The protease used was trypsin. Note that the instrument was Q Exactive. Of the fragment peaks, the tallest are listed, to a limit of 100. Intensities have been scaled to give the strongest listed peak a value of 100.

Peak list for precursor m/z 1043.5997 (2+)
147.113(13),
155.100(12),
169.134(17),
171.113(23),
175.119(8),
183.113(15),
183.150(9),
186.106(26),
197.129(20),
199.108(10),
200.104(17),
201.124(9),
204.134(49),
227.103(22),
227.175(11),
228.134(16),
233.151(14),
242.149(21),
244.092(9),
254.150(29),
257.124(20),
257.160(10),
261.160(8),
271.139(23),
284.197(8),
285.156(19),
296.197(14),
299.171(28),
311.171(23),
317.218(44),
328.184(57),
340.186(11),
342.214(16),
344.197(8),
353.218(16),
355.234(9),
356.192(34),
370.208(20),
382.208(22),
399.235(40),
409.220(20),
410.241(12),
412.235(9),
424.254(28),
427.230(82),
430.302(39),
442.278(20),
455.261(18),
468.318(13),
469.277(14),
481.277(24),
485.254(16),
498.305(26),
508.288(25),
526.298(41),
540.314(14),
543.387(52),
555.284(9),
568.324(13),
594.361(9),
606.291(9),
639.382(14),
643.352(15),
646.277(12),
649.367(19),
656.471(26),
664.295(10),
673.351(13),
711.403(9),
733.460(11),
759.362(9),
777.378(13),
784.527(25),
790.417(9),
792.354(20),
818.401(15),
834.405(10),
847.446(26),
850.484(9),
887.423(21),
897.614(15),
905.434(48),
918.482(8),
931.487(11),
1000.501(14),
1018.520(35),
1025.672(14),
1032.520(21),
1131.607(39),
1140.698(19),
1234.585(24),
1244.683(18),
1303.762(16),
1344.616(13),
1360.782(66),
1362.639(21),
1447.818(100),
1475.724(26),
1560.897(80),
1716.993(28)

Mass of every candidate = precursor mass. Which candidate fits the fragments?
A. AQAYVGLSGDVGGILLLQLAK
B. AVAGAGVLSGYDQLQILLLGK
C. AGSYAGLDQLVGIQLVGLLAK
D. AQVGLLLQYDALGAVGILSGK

B
Compare the matched b and y ions: 6 for A, 22 for B, 1 for C and 6 for D.

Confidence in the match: 0.99
Annotated peaks:
  147.11 y1
  171.11 b2
  200.10 internal AGA
  204.13 y2
  228.13 internal VAG
  242.15 b3
  257.12 internal AGAG
  284.20 internal LLG
  285.16 internal GAGV
  299.17 b4
  317.22 y3
  342.21 a5
  355.23 internal LQI
  370.21 b5
  399.24 a6
  409.22 b6-H2O
  427.23 b6
  430.30 y4
  468.32 internal LQIL
  498.31 a7
  508.29 b7-H2O
  526.30 b7
  543.39 y5
  639.38 b8
  656.47 y6
  784.53 y7
  850.48 y16-NH3^2
  897.61 y8
  1025.67 y9
  1140.70 y10
  1303.76 y11
  1360.78 y12
  1447.82 y13
  1560.90 y14
  1716.99 y16